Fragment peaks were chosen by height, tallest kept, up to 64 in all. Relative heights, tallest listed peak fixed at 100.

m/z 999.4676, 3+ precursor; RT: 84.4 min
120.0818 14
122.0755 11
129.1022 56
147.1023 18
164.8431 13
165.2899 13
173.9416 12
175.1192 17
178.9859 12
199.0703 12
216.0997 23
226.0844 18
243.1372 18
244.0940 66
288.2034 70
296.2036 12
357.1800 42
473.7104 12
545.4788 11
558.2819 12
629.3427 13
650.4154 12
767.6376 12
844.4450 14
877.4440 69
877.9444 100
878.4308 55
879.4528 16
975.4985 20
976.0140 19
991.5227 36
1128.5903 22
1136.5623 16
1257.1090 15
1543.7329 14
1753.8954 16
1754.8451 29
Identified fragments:
y1 +R: 175.1192
y2 +I: 288.2034
y7: 844.4450
y8 +F: 991.5227
y9 +H: 1128.5903
y12 +NDW: 1543.7329
y14(2+) +PL: 877.4440
y16(2+) +PV: 975.4985
b2 +NE: 244.0940
b3 +L: 357.1800
b2-H2O: 226.0844
a2: 216.0997
imm F: 120.0818
y14(2+) M+1: 877.9444
Sequence: NELEADDMEPVPLNDWHFNVDLDIR [90%]
Modifications: none; Theoretical neutral mass: 2995.3658 Da; Error: +5.1 ppm; Matched intensity: 56%; Cleavages seen: 10 of 24; Protein: Threonine--tRNA ligase, mitochondrial (MST1, P07236); Protein positions: 375-399; Taxon: Saccharomyces cerevisiae; Residues whose order the peaks leave open: N1-E2, E4-E9, P10-V11, P12-L13, N14-W16, N19-D23

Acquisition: Sample organism: Saccharomyces cerevisiae. Percoll-gradient purified mitochondria from YPGlyA-grown cells, guanidine lysis, acetone precipitation, tryptic digestion; Evosep One with Orbitrap Exploris 480, DDA positive mode; searches include phosphoadenosine (HKSTY) and phosphorylation variable modifications. Sample conditions: material: mitochondria; genotype: wild type; method: Orbitrap Exploris 480, DDA positive mode. Digestion protease: trypsin. Spectra were acquired by HCD fragmentation.